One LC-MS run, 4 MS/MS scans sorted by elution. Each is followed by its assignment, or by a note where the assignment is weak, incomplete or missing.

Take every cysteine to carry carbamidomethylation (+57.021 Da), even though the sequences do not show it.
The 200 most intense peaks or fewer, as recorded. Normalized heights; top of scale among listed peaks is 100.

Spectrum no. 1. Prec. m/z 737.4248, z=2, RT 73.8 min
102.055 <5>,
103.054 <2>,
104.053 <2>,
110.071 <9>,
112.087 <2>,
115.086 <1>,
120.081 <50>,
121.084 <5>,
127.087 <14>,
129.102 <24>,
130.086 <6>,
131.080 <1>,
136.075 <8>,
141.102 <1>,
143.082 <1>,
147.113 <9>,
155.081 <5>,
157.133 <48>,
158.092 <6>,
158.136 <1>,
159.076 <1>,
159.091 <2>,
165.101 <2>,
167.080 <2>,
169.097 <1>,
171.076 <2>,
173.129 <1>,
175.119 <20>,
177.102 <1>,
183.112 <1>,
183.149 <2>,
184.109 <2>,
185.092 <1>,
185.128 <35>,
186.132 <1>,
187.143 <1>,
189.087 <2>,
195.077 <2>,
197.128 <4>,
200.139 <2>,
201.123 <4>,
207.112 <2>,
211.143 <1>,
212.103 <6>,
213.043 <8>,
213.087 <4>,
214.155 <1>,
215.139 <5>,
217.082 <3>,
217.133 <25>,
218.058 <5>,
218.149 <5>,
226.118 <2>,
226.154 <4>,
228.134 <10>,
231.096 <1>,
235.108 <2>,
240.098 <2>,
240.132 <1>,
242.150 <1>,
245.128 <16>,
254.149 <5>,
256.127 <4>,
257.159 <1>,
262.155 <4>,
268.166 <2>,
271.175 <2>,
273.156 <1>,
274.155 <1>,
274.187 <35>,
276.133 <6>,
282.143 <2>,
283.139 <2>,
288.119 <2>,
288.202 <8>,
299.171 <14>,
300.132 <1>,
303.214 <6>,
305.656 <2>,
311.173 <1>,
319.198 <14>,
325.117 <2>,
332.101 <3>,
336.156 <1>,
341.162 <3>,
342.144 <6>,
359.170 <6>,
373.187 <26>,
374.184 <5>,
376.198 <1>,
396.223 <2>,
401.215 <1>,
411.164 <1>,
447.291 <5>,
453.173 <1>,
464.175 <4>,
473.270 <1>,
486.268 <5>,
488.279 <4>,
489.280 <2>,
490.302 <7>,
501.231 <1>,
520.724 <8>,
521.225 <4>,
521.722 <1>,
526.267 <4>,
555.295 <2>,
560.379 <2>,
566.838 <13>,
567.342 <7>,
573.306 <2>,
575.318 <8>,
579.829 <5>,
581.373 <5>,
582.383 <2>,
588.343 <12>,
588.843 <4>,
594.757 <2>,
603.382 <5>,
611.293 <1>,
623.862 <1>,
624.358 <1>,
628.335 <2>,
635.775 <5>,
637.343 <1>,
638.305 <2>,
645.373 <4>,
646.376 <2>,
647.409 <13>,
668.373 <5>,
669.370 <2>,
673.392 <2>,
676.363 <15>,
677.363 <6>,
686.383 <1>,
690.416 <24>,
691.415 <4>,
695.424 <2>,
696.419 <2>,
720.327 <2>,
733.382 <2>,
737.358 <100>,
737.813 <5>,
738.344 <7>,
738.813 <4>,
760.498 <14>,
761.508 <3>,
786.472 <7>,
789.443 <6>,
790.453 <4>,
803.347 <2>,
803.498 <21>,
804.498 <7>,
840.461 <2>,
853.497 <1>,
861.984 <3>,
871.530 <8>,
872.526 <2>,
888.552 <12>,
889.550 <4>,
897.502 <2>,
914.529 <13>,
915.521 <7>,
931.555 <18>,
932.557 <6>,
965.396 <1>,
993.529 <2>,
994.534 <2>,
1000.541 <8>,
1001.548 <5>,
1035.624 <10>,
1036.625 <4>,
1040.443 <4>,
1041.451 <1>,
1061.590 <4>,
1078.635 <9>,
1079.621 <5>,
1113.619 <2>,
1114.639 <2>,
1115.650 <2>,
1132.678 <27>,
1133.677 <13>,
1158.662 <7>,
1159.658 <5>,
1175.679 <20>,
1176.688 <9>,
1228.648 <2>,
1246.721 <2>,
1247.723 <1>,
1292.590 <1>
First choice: ALNPFQLSLK[+43.0058]TAK (0.90)
Precursor error: -0.0 ppm
Order not fixed by the main ion series: A1-L2
Assigned peaks:
120.081	F immonium
121.084	F immonium iso1
129.102	y1-H2O
130.086	y1-NH3
147.113	y1
157.133	a2
158.136	a2 iso1
185.128	b2
186.132	b2 iso1
200.139	y2-H2O
201.123	y2-NH3
218.149	y2
271.175	a3
282.143	b3-NH3
299.171	b3
319.198	y3
359.170	int(NPF)
373.187	int(PFQ)
396.223	b4
473.270	y4-NH3
486.268	int(PFQL)
490.302	y4
526.267	b5-NH3
573.306	int(PFQLS)
579.829	y10-NH3 2+
588.343	y10 2+
588.843	y10 2+ iso1
603.382	y5
673.392	y6-NH3
686.383	int(PFQLSL)
690.416	y6
691.415	y6 iso1
786.472	y7-NH3
803.498	y7
804.498	y7 iso1
914.529	y8-NH3
931.555	y8
932.557	y8 iso1
1061.590	y9-NH3
1078.635	y9
1158.662	y10-NH3
1159.658	y10-NH3 iso1
1175.679	y10
1176.688	y10 iso1

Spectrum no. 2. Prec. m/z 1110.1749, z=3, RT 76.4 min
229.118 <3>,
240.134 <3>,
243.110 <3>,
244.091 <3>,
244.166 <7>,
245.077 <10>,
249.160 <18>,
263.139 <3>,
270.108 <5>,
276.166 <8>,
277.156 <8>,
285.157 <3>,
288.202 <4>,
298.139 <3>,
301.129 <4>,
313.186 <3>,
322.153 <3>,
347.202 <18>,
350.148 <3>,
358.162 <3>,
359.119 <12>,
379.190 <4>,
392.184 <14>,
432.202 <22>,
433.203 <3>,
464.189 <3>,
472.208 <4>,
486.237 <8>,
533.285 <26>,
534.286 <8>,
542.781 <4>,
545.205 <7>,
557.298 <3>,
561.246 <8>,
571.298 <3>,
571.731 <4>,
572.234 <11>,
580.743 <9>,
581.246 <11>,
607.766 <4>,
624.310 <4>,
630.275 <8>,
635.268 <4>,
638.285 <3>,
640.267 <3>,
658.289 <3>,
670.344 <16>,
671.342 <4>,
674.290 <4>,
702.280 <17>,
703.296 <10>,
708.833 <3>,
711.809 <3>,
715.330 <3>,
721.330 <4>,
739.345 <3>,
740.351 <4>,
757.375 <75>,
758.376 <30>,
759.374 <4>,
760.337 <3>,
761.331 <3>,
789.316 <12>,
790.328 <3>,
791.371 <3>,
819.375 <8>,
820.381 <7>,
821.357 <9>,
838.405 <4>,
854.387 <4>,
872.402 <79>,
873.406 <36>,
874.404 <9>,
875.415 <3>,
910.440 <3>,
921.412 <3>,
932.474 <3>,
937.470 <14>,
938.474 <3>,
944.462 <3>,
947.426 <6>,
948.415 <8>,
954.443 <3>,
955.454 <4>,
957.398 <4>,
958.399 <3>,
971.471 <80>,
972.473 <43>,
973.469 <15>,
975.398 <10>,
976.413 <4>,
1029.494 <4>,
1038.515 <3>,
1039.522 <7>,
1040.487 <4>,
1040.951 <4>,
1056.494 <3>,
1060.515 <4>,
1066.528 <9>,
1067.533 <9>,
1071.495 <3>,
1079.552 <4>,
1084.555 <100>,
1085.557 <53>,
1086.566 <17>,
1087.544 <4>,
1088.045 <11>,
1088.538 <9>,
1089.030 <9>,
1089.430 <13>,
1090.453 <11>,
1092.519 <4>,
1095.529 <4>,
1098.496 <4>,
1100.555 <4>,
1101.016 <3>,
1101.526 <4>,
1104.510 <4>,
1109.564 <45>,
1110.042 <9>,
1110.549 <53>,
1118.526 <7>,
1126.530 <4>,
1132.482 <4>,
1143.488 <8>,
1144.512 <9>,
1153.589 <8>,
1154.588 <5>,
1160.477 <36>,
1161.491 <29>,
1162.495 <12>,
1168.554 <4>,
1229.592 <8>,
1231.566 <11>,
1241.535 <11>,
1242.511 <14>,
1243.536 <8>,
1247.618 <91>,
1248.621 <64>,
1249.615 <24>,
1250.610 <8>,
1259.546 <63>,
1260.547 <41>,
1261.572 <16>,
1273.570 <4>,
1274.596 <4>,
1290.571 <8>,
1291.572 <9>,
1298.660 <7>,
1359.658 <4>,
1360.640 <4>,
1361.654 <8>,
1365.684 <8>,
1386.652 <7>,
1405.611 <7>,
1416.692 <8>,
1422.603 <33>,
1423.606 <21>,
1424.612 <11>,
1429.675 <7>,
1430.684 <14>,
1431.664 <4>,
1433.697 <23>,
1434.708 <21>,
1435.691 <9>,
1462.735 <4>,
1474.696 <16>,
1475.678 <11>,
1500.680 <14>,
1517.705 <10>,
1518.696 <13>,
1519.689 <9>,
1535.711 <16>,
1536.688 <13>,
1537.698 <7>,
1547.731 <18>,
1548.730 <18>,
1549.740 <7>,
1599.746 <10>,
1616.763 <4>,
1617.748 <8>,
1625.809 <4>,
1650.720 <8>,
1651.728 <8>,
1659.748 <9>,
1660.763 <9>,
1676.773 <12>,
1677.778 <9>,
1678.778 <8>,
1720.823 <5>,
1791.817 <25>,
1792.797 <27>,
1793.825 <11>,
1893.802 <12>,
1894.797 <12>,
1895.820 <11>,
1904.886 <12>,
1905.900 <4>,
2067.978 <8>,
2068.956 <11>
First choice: GTEYNHSWNAVYIDENWYLVDSHWATR picked at isotope +2 (0.99)
Order not fixed by the main ion series: G1-H6, T26-R27
Assigned peaks:
229.118	int(ID)
244.091	int(EN)
245.077	int(DE)
249.160	int(YI-CO)
263.139	int(VY)
270.108	b3-H2O
276.166	y2
277.156	int(YI)
285.157	int(NAV)
301.129	int(WN)
322.153	int(WY-CO)
347.202	y3
350.148	int(WY)
358.162	int(IDE)
359.119	int(DEN)
379.190	y6 2+
392.184	int(YID)
472.208	int(IDEN)
486.237	y8 2+
533.285	y4
534.286	y4 iso1
542.781	y9 2+
571.731	b10-H2O 2+
572.234	b10-NH3 2+
580.743	b10 2+
581.246	b10 2+ iso1
624.310	y10 2+
630.275	b11 2+
670.344	y5
671.342	y5 iso1
674.290	a6
702.280	b6
703.296	b12-NH3 2+
708.833	y11-NH3 2+
711.809	b12 2+
740.351	y6-NH3
757.375	y6
758.376	y6 iso1
759.374	y6 iso2
789.316	b7
854.387	y7-H2O
872.402	y7
873.406	y7 iso1
874.404	y7 iso2
875.415	y7 iso3
954.443	y8-NH3
955.454	y8-NH3 iso1
957.398	b8-H2O
958.399	b8-H2O iso1
971.471	y8
972.473	y8 iso1
973.469	y8 iso2
975.398	b8
1066.528	y9-H2O
1067.533	y9-H2O iso1
1084.555	y9
1085.557	y9 iso1
1086.566	y9 iso2
1089.430	b9
1132.482	a10
1160.477	b10
1229.592	y10-H2O
1241.535	b11-H2O
1242.511	b11-NH3
1247.618	y10
1248.621	y10 iso1
1249.615	y10 iso2
1250.610	y10 iso3
1259.546	b11
1260.547	b11 iso1
1416.692	y11-NH3
1422.603	b12
1423.606	b12 iso1
1424.612	b12 iso2
1429.675	y23-H2O 2+
1433.697	y11
1434.708	y11 iso1
1517.705	b13-H2O
1518.696	b13-H2O iso1
1519.689	b13-H2O iso2
1535.711	b13
1547.731	y12
1548.730	y12 iso1
1549.740	y12 iso2
1650.720	b14
1651.728	b14 iso1
1659.748	y13-NH3
1660.763	y13-NH3 iso1
1676.773	y13
1677.778	y13 iso1
1678.778	y13 iso2
1791.817	y14
1893.802	b16
1894.797	b16 iso1
1904.886	y15
1905.900	y15 iso1
2067.978	y16

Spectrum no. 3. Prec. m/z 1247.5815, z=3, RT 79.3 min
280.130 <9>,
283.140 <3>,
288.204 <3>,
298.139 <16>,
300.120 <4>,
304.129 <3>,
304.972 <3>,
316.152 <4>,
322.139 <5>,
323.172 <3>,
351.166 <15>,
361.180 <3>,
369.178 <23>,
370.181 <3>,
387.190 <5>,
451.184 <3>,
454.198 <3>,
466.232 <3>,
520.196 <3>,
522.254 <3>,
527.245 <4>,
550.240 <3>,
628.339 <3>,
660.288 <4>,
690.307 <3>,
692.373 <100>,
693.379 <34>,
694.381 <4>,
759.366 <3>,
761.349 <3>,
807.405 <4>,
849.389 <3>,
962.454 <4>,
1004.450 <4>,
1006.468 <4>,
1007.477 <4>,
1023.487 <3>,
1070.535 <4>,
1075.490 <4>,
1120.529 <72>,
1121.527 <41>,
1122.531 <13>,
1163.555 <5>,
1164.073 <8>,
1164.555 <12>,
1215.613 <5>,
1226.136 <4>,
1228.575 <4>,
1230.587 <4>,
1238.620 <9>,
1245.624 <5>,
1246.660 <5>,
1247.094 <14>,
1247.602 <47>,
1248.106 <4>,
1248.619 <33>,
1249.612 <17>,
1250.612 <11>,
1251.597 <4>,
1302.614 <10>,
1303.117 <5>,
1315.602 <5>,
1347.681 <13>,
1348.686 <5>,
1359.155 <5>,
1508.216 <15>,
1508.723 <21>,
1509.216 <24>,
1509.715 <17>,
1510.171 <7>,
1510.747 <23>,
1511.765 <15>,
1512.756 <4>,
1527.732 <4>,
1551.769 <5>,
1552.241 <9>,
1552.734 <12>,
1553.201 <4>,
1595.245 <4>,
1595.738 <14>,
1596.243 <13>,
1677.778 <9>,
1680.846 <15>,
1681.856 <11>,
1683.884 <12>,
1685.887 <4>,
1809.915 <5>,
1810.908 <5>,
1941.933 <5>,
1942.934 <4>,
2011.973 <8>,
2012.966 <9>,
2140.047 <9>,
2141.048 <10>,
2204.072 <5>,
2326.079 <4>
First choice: EVSAYSSPSDLN[+0.9840]YWQAMEGIYVKPSEDPVGTYR picked at isotope +1 (0.75) / EVSAYSSPSDLNYWQAMEGIYVKPSEDPVGTYR picked at isotope +2 (0.15)
Assigned peaks for the leading candidate:
298.139	b3-H2O
300.120	int(PSD)
304.129	int(SAY-H2O)
316.152	b3
322.139	int(SAY)
369.178	b4-H2O
370.181	b4-H2O iso1
387.190	b4
692.373	y6
693.379	y6 iso1
694.381	y6 iso2
807.405	y7
962.454	y17-NH3 2+
1006.468	y9-NH3
1007.477	y9-NH3 iso1
1023.487	y9
1070.535	y19 2+
1120.529	y10
1121.527	y10 iso1
1122.531	y10 iso2
1163.555	y20 2+
1302.614	y22 2+
1303.117	y22 2+ iso1
1347.681	y12
1348.686	y12 iso1
1359.155	y23 2+
1510.747	y13
1552.241	y27 2+
1552.734	y27 2+ iso1
1595.738	y28 2+
1596.243	y28 2+ iso1
1680.846	y15
1681.856	y15 iso1
1809.915	y16
1810.908	y16 iso1
2011.973	y18
2012.966	y18 iso1
2140.047	y19
2141.048	y19 iso1
2326.079	y20

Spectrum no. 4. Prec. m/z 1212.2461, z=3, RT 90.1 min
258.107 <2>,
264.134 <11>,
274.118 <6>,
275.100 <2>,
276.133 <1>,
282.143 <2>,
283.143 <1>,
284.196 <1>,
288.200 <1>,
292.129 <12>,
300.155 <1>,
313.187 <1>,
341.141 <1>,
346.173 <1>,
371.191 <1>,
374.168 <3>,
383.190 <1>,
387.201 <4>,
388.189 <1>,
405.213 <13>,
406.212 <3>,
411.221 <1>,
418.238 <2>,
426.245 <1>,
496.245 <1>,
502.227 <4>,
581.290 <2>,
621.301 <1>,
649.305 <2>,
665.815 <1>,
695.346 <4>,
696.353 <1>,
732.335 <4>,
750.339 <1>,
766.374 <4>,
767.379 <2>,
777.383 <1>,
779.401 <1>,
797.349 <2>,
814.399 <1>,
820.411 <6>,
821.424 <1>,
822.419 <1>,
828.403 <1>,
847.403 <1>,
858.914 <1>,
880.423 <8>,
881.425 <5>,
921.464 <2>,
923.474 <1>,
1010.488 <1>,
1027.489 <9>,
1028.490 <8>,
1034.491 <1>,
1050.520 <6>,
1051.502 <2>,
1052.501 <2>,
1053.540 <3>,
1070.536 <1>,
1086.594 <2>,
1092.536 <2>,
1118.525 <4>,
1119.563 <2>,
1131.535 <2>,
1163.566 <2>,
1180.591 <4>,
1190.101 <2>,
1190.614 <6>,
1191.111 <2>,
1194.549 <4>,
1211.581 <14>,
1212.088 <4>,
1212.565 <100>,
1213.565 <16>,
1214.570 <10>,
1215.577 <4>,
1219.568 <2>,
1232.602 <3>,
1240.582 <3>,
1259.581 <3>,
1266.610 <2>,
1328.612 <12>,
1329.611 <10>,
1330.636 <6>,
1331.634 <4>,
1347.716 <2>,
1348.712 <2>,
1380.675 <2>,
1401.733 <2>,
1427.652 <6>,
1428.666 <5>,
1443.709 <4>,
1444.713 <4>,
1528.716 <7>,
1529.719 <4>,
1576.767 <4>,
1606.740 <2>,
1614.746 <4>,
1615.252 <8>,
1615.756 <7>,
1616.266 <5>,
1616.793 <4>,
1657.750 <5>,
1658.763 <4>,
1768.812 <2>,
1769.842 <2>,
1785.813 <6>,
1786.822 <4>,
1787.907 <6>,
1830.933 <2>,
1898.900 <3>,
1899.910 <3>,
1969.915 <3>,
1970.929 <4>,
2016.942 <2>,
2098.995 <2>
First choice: QYLPEFQFTPFHQ[+0.9840]AIQETVDWFNANYATAR picked at isotope +1 (0.85) / anything else (0.15)
Order not fixed by the main ion series: Q1-Y2, P4-T9, P10-F11, D20-W21, N25-Y26, A27-R30
Assigned peaks:
258.107	int(QE)
264.134	a2
274.118	b2-H2O
275.100	b2-NH3
276.133	int(FQ)
292.129	b2
313.187	int(AIQ)
346.173	int(FTP)
371.191	int(IQE)
374.168	int(PEF)
387.201	b3-H2O
388.189	b3-NH3
405.213	b3
418.238	y4
502.227	int(PEFQ)
695.346	y6
696.353	y6 iso1
750.339	int(PEFQFT)
766.374	y7
767.379	y7 iso1
880.423	y8
881.425	y8 iso1
1027.489	y9
1028.490	y9 iso1
1118.525	y19 2+
1240.582	y21 2+
1328.612	y11
1329.611	y11 iso1
1380.675	b11-H2O
1427.652	y12
1428.666	y12 iso1
1528.716	y13
1529.719	y13 iso1
1606.740	y27-NH3 2+
1615.252	y27 2+
1615.756	y27 2+ iso1
1616.266	y27 2+ iso2
1657.750	y14
1658.763	y14 iso1
1768.812	y15-NH3
1785.813	y15
1786.822	y15 iso1
1898.900	y16
1899.910	y16 iso1
1969.915	y17
1970.929	y17 iso1
2098.995	y18

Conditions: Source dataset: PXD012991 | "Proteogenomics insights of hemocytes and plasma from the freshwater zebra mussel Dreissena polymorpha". Sample organism: Dreissena polymorpha. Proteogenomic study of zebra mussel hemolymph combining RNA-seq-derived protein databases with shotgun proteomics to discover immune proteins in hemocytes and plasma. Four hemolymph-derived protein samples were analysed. The protease used was trypsin. Spectra were acquired on Q Exactive.